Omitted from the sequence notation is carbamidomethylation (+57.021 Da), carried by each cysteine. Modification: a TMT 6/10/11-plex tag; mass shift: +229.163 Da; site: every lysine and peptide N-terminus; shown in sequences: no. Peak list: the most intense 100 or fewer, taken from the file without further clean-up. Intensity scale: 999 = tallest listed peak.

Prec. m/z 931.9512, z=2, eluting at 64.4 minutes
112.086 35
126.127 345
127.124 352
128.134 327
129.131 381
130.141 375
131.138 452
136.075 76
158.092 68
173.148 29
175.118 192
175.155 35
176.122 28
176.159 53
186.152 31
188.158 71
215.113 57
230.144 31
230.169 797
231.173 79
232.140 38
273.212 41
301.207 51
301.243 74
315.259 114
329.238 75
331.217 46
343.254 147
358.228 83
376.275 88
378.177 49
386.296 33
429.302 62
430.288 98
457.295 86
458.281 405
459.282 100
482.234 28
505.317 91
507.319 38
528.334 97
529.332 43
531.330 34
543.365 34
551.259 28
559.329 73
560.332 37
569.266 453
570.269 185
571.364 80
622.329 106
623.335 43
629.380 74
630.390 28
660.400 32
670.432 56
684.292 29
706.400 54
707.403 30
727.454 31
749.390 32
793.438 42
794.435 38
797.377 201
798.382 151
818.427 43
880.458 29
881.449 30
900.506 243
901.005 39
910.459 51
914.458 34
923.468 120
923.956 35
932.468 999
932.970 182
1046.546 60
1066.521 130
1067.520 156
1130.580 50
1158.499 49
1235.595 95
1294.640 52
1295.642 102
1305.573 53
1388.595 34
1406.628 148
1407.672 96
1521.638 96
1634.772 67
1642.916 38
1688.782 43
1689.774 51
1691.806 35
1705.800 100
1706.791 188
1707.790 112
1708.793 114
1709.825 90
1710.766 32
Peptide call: LDTFSSADLDSSYGR, probability 99%
Modified residues: only the fixed ones
Calculated mass: 1861.8897 Da
Mass error: -1.0 ppm
Cleavages seen: 12 of 14
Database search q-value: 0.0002
Species: Mus musculus
Residues whose order the peaks leave open: A7-D8, S12-Y13
Peak annotations:
  230.169 whole tag
  569.266 y(5)
  131.138 tag reporter
  458.281 b(2)
  129.131 tag reporter
  130.141 tag reporter
  127.124 tag reporter
  126.127 tag reporter
  128.134 tag reporter
  797.377 y(7)
  175.118 y(1)
  570.269 y(5)+i
  1067.520 b(8)+i
  798.382 y(7)+i
  343.254 b(1)
  1066.521 b(8)
  315.259 a(1)
  459.282 b(2)+i
  430.288 a(2)
  231.173 whole tag+i
  136.075 imm(Y)
  559.329 b(3)
  158.092 y(1)-NH3
  215.113 y(2)-NH3
  706.400 b(4)
  1294.640 b(10)
  1689.774 b(14)+i
  378.177 y(3)-NH3
  1688.782 b(14)
  793.438 b(5)
  232.140 y(2)
  794.435 b(5)+i
  560.332 b(3)+i
  112.086 imm(R-NH3)
  531.330 a(3)
  1388.595 y(13)-NH3
  707.403 b(4)+i
  684.292 y(6)
  880.458 b(6)
  482.234 y(4)
  176.122 y(1)+i
  551.259 y(5)-H2O

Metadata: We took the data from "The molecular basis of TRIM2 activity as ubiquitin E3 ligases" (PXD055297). The study's record names Homo sapiens and Mus musculus. Sample conditions: method: TMT isobaric labelling, high pH reversed-phase fractionation, nanoLC-MS/MS DDA; fraction: fraction 10. For digestion, trypsin was used. Fragmentation: HCD.